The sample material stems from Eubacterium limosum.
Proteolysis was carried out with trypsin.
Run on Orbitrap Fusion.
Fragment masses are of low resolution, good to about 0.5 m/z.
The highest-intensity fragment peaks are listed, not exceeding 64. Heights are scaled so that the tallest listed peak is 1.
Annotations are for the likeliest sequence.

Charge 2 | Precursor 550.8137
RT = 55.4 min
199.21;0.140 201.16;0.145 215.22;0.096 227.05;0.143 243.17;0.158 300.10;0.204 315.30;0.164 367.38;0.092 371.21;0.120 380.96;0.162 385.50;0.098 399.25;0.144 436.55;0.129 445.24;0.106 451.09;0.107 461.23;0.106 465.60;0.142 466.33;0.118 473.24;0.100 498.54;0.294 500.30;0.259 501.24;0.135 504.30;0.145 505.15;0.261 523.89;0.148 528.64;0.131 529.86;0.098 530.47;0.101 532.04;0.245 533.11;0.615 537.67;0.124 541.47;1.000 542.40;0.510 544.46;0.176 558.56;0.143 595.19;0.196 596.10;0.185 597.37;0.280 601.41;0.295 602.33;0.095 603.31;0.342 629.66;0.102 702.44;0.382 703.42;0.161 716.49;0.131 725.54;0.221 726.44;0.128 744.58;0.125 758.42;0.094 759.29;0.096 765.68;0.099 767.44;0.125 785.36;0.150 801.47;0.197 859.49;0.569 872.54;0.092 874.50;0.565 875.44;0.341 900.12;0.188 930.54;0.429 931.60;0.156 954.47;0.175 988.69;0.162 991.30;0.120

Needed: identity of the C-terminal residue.
K (lysine).

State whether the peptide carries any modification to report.
No.

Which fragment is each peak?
[(541.47, "precursor-18^2"), (930.54, "y8"), (702.44, "y6"), (603.31, "y5"), (597.37, "b6"), (300.10, "b3"), (801.47, "y7"), (954.47, "b9"), (703.42, "y6+i"), (243.17, "y2-17"), (931.60, "y8+i"), (504.30, "y4"), (399.25, "b4"), (371.21, "a4 or y3-18")]

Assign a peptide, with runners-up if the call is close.
AVEVVVDELK
Estimated confidence: 99%
Next best: nothing close

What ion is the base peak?
The ion at m/z 541.47 is precursor-18^2, corresponding to the whole peptide after loss of water.

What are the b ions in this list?
b3, b4, b6 and b9.

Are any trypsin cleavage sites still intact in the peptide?
Zero.